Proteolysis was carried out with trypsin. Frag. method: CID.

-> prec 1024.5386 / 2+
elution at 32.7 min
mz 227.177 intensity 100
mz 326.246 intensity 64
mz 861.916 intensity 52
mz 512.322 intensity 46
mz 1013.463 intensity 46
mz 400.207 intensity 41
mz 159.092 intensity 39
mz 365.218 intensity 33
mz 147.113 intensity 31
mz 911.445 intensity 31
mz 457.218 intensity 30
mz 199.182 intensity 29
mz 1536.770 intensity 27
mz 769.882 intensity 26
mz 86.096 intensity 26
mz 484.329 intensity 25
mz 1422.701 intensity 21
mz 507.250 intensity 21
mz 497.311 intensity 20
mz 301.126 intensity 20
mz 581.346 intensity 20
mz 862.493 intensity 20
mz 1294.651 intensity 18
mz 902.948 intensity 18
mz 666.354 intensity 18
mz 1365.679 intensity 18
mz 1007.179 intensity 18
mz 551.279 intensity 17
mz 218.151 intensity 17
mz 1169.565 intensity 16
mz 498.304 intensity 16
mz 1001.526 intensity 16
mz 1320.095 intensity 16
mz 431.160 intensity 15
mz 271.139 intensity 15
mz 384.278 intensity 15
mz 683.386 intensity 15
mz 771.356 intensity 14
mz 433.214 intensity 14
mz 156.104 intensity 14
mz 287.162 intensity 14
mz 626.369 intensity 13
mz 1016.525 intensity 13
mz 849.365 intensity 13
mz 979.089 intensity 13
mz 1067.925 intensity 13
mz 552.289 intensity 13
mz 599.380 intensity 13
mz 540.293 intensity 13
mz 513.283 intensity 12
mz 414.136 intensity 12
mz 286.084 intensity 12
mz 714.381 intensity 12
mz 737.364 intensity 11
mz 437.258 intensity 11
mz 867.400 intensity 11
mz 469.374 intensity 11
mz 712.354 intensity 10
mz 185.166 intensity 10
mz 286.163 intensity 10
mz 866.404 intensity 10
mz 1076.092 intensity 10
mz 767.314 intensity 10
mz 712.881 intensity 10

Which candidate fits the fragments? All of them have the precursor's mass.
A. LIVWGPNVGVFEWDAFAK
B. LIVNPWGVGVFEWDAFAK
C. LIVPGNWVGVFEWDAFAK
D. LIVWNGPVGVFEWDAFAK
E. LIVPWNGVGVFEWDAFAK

Answer: D, LIVWNGPVGVFEWDAFAK. The counts of b and y ions that match are 14 for A, 12 for B, 12 for C, 18 for D and 12 for E.

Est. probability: 99%
Peaks accounted for:
mz,ion
147.113,y1
218.151,y2
365.218,y3
551.279,y5
737.364,y6
866.404,y7
1013.463,y8
1169.565,y10
1365.679,y12
1422.701,y13
1536.770,y14
861.916,y15^2+
911.445,y16^2+
227.177,b2
326.246,b3
512.322,b4
626.369,b5
683.386,b6
849.365,y7-17
902.948,y16-17^2+
666.354,b6-17
862.493,b8-17
199.182,a2
484.329,a4
431.160,internal EWD
457.218,internal VWNG
513.283,internal IVWN
86.096,imm(L/I)
159.092,imm(W)
867.400,y7 M+1